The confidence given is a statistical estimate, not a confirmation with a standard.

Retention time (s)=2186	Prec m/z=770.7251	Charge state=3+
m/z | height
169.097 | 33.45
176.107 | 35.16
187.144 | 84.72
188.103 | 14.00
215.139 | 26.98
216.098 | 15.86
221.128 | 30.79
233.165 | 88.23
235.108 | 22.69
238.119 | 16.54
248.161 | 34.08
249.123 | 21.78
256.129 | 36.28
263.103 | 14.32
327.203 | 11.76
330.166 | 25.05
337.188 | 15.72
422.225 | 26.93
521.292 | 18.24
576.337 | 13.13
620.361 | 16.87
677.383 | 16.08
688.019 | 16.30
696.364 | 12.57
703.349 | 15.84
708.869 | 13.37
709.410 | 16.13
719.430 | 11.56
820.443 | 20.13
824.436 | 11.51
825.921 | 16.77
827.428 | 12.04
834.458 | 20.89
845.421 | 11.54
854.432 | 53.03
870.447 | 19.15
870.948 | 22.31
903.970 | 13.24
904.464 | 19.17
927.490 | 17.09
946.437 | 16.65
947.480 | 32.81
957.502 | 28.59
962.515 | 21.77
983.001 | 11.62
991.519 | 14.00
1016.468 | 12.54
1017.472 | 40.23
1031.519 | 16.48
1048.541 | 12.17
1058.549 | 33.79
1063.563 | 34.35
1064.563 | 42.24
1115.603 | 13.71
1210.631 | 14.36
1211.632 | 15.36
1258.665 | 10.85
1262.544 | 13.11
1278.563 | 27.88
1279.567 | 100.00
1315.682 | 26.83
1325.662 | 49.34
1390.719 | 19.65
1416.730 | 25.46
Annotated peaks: y6 at 709.41, y7 +D at 824.44, y9 +YK at 1115.60, y11 +FQ at 1390.72, y14++ +SYV at 870.45, y16++ +AL at 962.52, b2 +NT at 216.10, a2 at 188.10, y14++ 13C at 870.95
Possible peptides: {"NTNGALSYVFQYKDHLGNIR": "90%"}
Elemental formula: C103H156N30O31
Share of listed intensity explained: 10%
Bond coverage: 7 of 19
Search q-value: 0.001
Observed mass: 2309.153 Da
Residues whose order the peaks leave open: N1-T2, N3-G4, A5-L6, S7-V9, F10-Q11, Y12-K13, H15-R20
Likely interfering peptide: TLNFTQDVVVSTSK, charge 2, m/z 769.90; its peaks: b2 at 215.14, y4 at 422.23, y5 at 521.29, y6 at 620.36, y7 at 719.43, y8 at 834.46, y10 at 1063.56, y11 at 1210.63

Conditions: The sample is from Flavobacterium johnsoniae UW101. Experimental condition: strain: UW101; extract: SDS-PAGE gel bands, trypsin digest. Digestion enzyme: trypsin. Acquisition instrument: Orbitrap Fusion Lumos.